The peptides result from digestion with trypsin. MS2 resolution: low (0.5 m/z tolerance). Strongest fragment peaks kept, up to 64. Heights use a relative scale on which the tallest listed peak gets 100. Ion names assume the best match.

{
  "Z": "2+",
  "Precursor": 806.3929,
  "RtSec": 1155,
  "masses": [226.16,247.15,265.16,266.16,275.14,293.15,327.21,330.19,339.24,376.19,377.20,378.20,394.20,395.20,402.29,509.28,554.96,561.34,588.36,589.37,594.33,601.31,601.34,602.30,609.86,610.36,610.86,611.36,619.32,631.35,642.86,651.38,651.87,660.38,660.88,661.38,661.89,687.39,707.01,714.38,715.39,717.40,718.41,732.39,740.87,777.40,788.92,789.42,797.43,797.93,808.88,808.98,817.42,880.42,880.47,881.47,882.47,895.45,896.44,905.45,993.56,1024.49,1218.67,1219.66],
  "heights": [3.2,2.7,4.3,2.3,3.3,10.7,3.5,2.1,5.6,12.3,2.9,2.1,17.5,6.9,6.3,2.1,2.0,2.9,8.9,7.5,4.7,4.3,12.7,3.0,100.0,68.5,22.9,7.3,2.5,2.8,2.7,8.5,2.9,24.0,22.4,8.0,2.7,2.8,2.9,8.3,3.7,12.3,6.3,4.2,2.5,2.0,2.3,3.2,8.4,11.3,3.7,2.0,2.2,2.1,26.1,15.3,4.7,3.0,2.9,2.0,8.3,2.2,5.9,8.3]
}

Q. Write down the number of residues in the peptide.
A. A total of 12 residues.

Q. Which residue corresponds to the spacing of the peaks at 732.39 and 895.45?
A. The distance between the peaks is 163.06, which fits the residue mass of tyrosine (Y), 163.06.

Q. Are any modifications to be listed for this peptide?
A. No reportable modification.

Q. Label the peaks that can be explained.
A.
402.29	y3+
588.36	y4+
717.40	y5+
880.47	y6+
993.56	y7+
561.34	y8++
1218.67	y9+
609.86	y9++
660.38	y10++
293.15	b2+
394.20	b3+
619.32	b5+
732.39	b6+
895.45	b7+
1024.49	b8+
651.38	y10-H2O++
275.14	b2-H2O+
376.19	b3-H2O+
601.34	b5-H2O+
714.38	b6-H2O+
265.16	a2+
797.43	prec-H2O++
718.41	y5+ iso1
881.47	y6+ iso1

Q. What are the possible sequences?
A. EYTPQIYEWNIR, very high, 99%

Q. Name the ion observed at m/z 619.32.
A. Identity of m/z 619.32: b5+ - the first 5 residues (EYTPQ), charge 1+.

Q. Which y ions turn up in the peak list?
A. y3, y4, y5, y6, y7, y8, y9 and y10.

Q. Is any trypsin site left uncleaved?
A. No missed sites.

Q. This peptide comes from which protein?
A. DSC E3 ubiquitin ligase complex subunit 2 (DSC2, Q08232), residues 144 to 155.